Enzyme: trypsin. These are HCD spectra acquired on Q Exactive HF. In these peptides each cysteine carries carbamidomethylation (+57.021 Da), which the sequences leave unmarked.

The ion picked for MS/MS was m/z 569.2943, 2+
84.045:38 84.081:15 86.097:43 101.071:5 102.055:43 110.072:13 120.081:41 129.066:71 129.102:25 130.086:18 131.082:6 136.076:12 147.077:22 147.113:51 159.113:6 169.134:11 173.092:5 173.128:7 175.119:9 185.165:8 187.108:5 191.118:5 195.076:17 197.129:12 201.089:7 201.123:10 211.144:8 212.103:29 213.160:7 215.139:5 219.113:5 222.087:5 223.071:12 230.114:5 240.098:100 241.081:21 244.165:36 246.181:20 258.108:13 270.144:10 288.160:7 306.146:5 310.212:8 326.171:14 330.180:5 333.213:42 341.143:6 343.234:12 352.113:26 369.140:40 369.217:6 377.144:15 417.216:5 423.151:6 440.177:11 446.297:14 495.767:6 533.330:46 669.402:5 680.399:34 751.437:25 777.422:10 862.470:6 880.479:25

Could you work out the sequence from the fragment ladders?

For precursor m/z 569.2943 and charge 2+: neutral mass 1136.574 Da.

We read the y series from the C-terminus, starting from water plus a proton (19.018):
y1 147.113: +128.095 = K
y2 246.181: +99.068 = V
y3 333.213: +87.032 = S
y4 446.297: +113.084 = L/I
y5 533.330: +87.033 = S
y6 680.399: +147.069 = F
y7 751.437: +71.038 = A
y8 880.479: +129.042 = E
End of the y ladder to MH+: 257.10 = a gap that may be A + W, or C(+57.02) + P, or E + Q (this step gives no order)

So far the sequence reads <257.10>EAFSLSVK, with masses in place of the unread parts. L stands for leucine or isoleucine, which have the same mass.

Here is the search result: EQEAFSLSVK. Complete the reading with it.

EQ weighs 257.101, for the gap of 257.10.
Calculated mass 1136.571 Da; observed 1136.574 Da.

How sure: firm, 99%
Explained peaks: 147.113 is y1; 246.181 is y2; 333.213 is y3; 446.297 is y4; 533.330 is y5; 680.399 is y6; 751.437 is y7; 880.479 is y8; 258.108 is b2; 129.102 is y1-H2O; 130.086 is y1-NH3; 862.470 is y8-H2O; 495.767 is y9-H2O++; 240.098 is b2-H2O; 241.081 is b2-NH3; 369.140 is b3-H2O; 440.177 is b4-H2O; 102.055 is a1; 230.114 is a2; 159.113 is int(SV-CO); 173.092 is int(EA-CO); 173.128 is int(SL-CO); 187.108 is int(SV); 191.118 is int(AF-CO); 201.089 is int(EA); 201.123 is int(SL); 219.113 is int(AF); 306.146 is int(AFS); 84.045 is immonium E-H2O; 84.081 is immonium K-NH3; 86.097 is immonium L/I; 101.071 is immonium Q; 120.081 is immonium F